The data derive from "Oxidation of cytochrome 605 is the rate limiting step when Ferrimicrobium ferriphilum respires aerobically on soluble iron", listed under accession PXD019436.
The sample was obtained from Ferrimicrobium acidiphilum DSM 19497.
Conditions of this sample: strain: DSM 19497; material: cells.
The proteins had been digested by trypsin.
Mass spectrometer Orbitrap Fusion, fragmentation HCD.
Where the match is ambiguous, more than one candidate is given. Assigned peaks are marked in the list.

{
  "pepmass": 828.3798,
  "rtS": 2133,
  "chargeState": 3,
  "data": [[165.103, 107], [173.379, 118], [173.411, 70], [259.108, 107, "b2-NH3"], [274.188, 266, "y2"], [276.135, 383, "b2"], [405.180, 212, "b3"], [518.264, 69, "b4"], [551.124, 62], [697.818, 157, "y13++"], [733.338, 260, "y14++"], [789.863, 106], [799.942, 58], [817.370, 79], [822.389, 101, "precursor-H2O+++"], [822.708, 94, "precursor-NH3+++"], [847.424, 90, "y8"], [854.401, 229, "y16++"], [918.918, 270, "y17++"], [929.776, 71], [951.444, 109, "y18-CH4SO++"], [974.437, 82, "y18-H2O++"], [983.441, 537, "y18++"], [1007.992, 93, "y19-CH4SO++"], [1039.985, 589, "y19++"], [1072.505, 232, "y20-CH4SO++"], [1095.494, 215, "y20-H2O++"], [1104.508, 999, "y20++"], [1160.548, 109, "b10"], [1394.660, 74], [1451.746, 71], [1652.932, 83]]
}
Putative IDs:
1) FQELEEQ[+0.9840]LAAM[+15.9949]EAEGAKDSDVR: 0.95
Modifications: deamidation on Q7 and oxidation on M11
Precursor mass error: +0.2 ppm
Matched intensity: 85%
Bonds covered: 10 of 21
Taxon: Ferrimicrobium acidiphilum
Residues the ladder does not order: F1-Q2, Q7-L8, M11-E14, G15-D20, V21-R22